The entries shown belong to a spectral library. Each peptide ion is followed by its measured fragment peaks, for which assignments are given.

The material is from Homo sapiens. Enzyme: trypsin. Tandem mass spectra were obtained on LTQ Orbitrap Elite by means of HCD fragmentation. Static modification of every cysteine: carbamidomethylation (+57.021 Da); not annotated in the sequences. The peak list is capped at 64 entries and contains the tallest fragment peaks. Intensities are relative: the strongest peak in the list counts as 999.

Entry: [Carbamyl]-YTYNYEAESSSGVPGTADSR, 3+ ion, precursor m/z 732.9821
(136.076,196) (immonium Y) | (159.091,46) | (159.994,29) | (175.117,43) (y1) | (176.681,35) |
(179.081,183) (a1) | (207.076,98) (b1) | (247.107,50) (int. TY-18) | (256.131,33) | (262.150,217) (y2) |
(265.116,37) (int. TY) | (278.113,38) (int. YN) | (290.111,49) (b2-18) | (293.113,35) (int. YE) | (308.121,102) (b2) |
(317.549,32) | (352.172,248) (y7^2) | (406.192,31) | (549.262,38) (y5) | (585.224,64) (b4) |
(606.280,142) (y6) | (685.328,32) (y7-18) | (703.183,68) | (703.334,999) (y7) | (705.335,43) |
(710.564,39) | (748.292,61) (b5) | (749.449,42) | (859.431,68) (y9) | (931.397,50) |
(946.453,40) (y10) | (1033.477,45) (y11) | (1120.528,59) (y12) | (1836.611,46)
Estimated confidence: 0.85

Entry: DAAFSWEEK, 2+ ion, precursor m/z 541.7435
(120.080,384) (immonium F) | (129.102,538) (y1-18) | (130.086,168) (y1-17) | (136.075,678) | (141.065,78) |
(146.060,105) | (147.112,341) (y1) | (157.096,138) | (159.076,999) (a2) | (159.092,149) (immonium W) |
(185.165,442) | (187.071,887) (b2) | (188.072,68) | (191.117,109) | (200.139,73) |
(213.087,114) | (213.159,87) | (228.134,200) | (233.093,133) | (240.133,70) |
(247.144,103) | (250.119,484) | (258.108,236) (b3) | (258.144,206) (y2-18) | (274.119,108) (int. SW) |
(276.154,161) (y2) | (278.111,150) | (345.686,70) | (346.183,74) | (347.228,143) |
(371.196,66) | (387.186,149) (y3-18) | (392.153,65) | (403.166,91) | (405.198,120) (y3) |
(424.234,174) | (459.264,64) | (476.273,134) | (477.272,160) | (506.244,68) |
(575.339,82) | (576.343,185) | (591.272,138) (y4) | (678.308,568) (y5) | (683.409,74) |
(689.425,107) | (690.435,129) | (691.363,99) | (740.376,111) | (741.382,196) |
(757.376,66) | (769.336,81) | (803.466,215) | (804.473,311) | (807.461,62) |
(825.376,442) (y6) | (847.458,92) | (854.463,85) | (881.547,66) | (896.415,306) (y7) |
(925.508,135) | (926.499,59) | (976.518,69) | (977.525,328)
Estimated confidence: 0.99

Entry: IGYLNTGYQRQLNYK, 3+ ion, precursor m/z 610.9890
(129.102,86) (y1-18) | (136.076,677) (immonium Y) | (143.118,62) (a2) | (147.113,84) (y1) | (157.133,415) |
(165.054,107) | (171.112,61) (b2) | (182.081,235) | (185.128,70) | (193.097,62) |
(221.091,80) | (249.161,65) | (269.114,89) | (310.176,102) (y2) | (334.177,72) (b3) |
(392.209,48) | (424.217,46) (y3) | (585.299,54) | (635.829,78) (y10^2) | (636.323,45) |
(663.314,42) | (676.322,102) | (676.574,89) | (684.339,52) (y11-17^2) | (689.346,43) |
(692.851,170) (y11^2) | (704.846,102) | (705.092,74) | (706.087,77) | (706.329,135) |
(706.579,94) | (712.836,73) | (713.080,43) | (717.085,697) | (717.336,999) |
(717.586,825) | (734.352,41) | (740.860,52) | (741.106,88) | (741.359,66) |
(745.356,337) | (745.607,564) | (745.858,469) | (749.394,166) (y12^2) | (760.365,40) |
(781.370,45) | (802.382,52) | (821.445,47) | (828.379,46) | (830.919,73) (y13^2) |
(851.413,96) | (856.079,202) | (859.435,225) (y14^2) | (860.738,54) | (884.085,42) |
(890.092,54) | (897.442,56) | (898.431,48) | (941.457,49) | (1027.985,49) |
(1169.608,92) (y9) | (1270.650,56) (y10) | (1384.691,61) (y11) | (1408.714,42)
Estimated confidence: 0.99

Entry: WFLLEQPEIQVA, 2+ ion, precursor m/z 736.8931
(120.081,478) (immonium F) | (129.102,172) | (130.086,212) | (136.075,366) | (147.113,239) |
(159.091,246) (immonium W) | (183.112,308) | (186.123,297) | (189.123,724) (y2) | (199.108,439) |
(199.179,131) | (200.139,210) | (201.122,152) | (214.119,798) | (227.102,999) |
(227.174,193) | (228.134,142) | (242.150,352) | (258.108,133) | (289.132,222) |
(299.171,290) (y3-18) | (306.161,588) (a2) | (316.149,140) (b2-18) | (317.179,149) (y3) | (327.202,166) |
(331.176,309) | (334.154,832) (b2) | (340.186,411) (int. PEI) | (355.161,135) (int. EQP) | (357.213,142) |
(371.191,209) (int. LEQ) | (423.223,180) | (430.153,118) | (440.251,115) | (445.186,125) |
(447.238,726) (b3) | (450.232,153) | (456.209,154) | (468.243,758) (int. LEQP) | (484.275,150) (int. LLEQ) |
(532.327,130) (a4) | (543.230,140) | (558.274,162) | (560.319,180) (b4) | (567.310,229) (int. PEIQV) |
(631.342,152) | (644.349,148) | (656.350,254) (y6) | (661.378,143) | (674.333,130) |
(689.367,432) (b5) | (710.369,144) | (731.407,249) | (772.398,117) | (800.399,252) (b6-17) |
(817.420,905) (b6) | (818.434,299) | (846.429,193) | (993.497,344) | (1043.528,472) (b8) |
(1094.548,760) | (1207.631,585) | (1320.733,314) | (1321.720,194)
Estimated confidence: 0.99